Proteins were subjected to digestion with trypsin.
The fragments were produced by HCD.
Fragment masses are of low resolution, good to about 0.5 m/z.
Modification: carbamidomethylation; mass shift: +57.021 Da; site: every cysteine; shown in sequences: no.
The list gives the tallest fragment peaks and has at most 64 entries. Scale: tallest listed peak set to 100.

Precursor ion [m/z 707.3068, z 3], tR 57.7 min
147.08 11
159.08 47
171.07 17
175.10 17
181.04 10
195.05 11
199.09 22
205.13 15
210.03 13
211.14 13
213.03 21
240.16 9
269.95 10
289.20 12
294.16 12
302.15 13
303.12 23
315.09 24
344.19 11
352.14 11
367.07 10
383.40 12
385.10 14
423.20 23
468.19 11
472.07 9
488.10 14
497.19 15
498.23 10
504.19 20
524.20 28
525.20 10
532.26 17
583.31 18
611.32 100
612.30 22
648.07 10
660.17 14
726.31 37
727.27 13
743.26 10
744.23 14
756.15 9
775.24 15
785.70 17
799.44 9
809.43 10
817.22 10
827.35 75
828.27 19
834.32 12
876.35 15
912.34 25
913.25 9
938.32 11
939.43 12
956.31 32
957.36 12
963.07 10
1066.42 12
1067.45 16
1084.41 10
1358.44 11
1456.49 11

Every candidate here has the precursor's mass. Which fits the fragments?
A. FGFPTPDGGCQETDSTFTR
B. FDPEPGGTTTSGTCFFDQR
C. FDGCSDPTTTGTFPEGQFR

A, sequence FGFPTPDGGCQETDSTFTR. Count of matched b and y ions: 13 for A, 4 for B and 2 for C.

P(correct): 0.99
Annotation:
175.10	y1
423.20	y3
524.20	y4
611.32	y5
726.31	y6
827.35	y7
956.31	y8
1084.41	y9
1358.44	y12
785.70	y14^2+
205.13	b2
352.14	b3
876.35	b9
1066.42	y9-18
1067.45	y9-17
1456.49	y13-17
532.26	b5-18
744.23	b7-18
525.20	y4 isotope
612.30	y5 isotope
727.27	y6 isotope
828.27	y7 isotope
957.36	y8 isotope